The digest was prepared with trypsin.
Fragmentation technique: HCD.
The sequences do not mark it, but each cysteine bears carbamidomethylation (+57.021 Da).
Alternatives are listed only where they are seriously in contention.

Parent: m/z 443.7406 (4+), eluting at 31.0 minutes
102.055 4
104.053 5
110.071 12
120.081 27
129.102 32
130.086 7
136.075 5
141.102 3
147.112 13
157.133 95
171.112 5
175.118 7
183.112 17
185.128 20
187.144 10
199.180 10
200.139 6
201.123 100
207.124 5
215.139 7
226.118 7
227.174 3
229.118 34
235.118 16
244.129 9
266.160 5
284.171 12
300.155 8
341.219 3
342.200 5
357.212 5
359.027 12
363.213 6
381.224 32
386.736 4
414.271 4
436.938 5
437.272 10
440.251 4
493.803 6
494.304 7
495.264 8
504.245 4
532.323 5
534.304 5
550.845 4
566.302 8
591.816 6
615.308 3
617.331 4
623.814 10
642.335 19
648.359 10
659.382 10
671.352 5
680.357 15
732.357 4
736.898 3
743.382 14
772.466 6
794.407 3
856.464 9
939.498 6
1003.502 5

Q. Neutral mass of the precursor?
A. Result 1770.933 Da; calc: (m/z − 1.00728) × 4.

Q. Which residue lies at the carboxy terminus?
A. Lysine [K].

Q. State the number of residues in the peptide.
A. Its length is 15 residues.

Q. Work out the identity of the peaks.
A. 147.11 y(1), 284.17 y(2), 381.22 y(3), 495.26 y(4), 642.34 y(5), 743.38 y(6), 856.46 y(7), 1003.50 y(8), 566.30 y(9)^2, 623.81 y(10)^2, 680.36 y(11)^2, 736.90 y(12)^2, 794.41 y(13)^2, 185.13 b(2), 300.16 b(3), 129.10 y(1)-H2O, 130.09 y(1)-NH3, 266.16 y(2)-H2O, 363.21 y(3)-H2O, 939.50 y(8)-CH4SO, 534.30 y(9)-CH4SO^2, 591.82 y(10)-CH4SO^2, 615.31 y(10)-NH3^2, 648.36 y(11)-CH4SO^2, 671.35 y(11)-H2O^2, 157.13 a(2), 187.14 LT-CO internal, 199.18 LL-CO internal, 201.12 LD-CO internal, 207.12 PH-CO internal, 215.14 LT internal, 227.17 LL internal, 229.12 LD internal, 235.12 PH internal, 244.13 DK internal, 342.20 LDL internal, 357.21 LDK internal, 504.25 LDKM(ox) internal, 104.05 immonium M, 110.07 immonium H, 120.08 immonium F

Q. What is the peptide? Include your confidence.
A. ALDLLDKM(ox)LTFNPHK
Posterior probability: 0.99

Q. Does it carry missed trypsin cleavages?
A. 1 missed, following K7.